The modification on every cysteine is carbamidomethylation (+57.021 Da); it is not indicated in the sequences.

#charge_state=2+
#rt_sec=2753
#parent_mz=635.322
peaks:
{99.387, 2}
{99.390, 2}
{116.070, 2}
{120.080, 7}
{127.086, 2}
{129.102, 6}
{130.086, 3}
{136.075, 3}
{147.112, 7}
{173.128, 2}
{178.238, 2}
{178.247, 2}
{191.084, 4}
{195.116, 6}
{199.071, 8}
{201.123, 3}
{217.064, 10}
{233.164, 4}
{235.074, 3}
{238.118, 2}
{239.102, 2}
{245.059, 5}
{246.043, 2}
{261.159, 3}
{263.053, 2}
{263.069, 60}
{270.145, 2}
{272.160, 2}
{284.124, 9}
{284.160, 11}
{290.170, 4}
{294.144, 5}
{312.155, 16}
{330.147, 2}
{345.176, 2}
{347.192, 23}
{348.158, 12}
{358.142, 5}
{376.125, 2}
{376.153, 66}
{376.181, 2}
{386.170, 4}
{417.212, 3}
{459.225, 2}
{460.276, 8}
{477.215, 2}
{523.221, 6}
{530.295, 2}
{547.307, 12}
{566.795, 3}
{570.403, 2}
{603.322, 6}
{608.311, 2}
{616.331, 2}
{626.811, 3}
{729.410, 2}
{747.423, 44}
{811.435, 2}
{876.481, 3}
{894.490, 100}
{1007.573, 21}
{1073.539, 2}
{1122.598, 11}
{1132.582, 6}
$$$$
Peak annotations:
147.112 y1 +K
290.170 y2 +E[Methyl]
347.192 y3 +G
460.276 y4 +L
547.307 y5 +S
747.423 y7 +LS
894.490 y8 +F
1007.573 y9 +I
1122.598 y10 +D
263.069 b2 +M[Oxidation]D
376.153 b3 +I
523.221 b4 +F
129.102 y1-H2O
130.086 y1-NH3
272.160 y2-H2O
616.331 y6-H2O
729.410 y7-H2O
876.481 y8-H2O
199.071 b2-CH4SO
245.059 b2-H2O
312.155 b3-CH4SO
358.142 b3-H2O
459.225 b4-CH4SO
235.074 a2
348.158 a3
603.322 precursor-CH4SO^2+
626.811 precursor-NH3^2+
173.128 int LS-CO
201.123 int LS
233.164 int IF-CO
261.159 int IF
345.176 int SSLG
120.080 F immonium
Peptide call: M[Oxidation]DIFLSSLGE[Methyl]K, 90%
Mods: oxidation on M1 and methylation on E10; Molecular formula: C56H92N12O19S; Calculated monoisotopic mass: 1268.6322 Da; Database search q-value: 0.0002; Observed mass: 1268.629 Da; Order not fixed by the main ion series: L5-S6

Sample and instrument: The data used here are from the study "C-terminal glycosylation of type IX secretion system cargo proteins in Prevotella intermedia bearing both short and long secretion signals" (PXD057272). The sample analysed here came from Prevotella intermedia ATCC 25611 = DSM 20706. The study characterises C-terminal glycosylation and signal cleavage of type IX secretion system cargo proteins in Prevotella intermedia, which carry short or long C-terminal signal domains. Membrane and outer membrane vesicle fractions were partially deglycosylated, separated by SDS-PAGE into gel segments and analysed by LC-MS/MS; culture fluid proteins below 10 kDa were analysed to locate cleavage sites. Sample conditions: strain: ATCC 25611; medium: brain-heart infusion and tryptic soy broth with hemin, vitamin K and cysteine; time: 24 h growth. The proteins had been digested by trypsin. Acquisition: HCD on Orbitrap Fusion Lumos.